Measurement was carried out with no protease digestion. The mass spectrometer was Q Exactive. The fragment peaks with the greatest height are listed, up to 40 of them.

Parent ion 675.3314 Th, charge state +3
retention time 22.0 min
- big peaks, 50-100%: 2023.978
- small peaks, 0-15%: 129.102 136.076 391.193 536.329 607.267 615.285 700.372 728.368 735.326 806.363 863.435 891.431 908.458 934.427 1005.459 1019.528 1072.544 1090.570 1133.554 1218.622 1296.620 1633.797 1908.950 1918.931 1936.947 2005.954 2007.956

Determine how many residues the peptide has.
17 amino acid residues.

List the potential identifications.
DRNTQIYKAQAQTDRES (almost certain)

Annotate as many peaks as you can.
{"imm(Y)": 136.08, "y3": 391.19, "y5": 607.27, "b5": 615.29, "a6": 700.37, "b6": 728.37, "y6": 735.33, "y7": 806.36, "a7": 863.44, "b7": 891.43, "y8": 934.43, "y9": 1005.46, "b8": 1019.53, "b9-18": 1072.54, "b9": 1090.57, "y10": 1133.55, "b10": 1218.62, "y11": 1296.62, "b14": 1633.80, "y16": 1908.95, "b16": 1918.93, "parent": 2023.98}

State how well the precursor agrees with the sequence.
Theory gives m/z 675.3312; the error is then +0.2 ppm.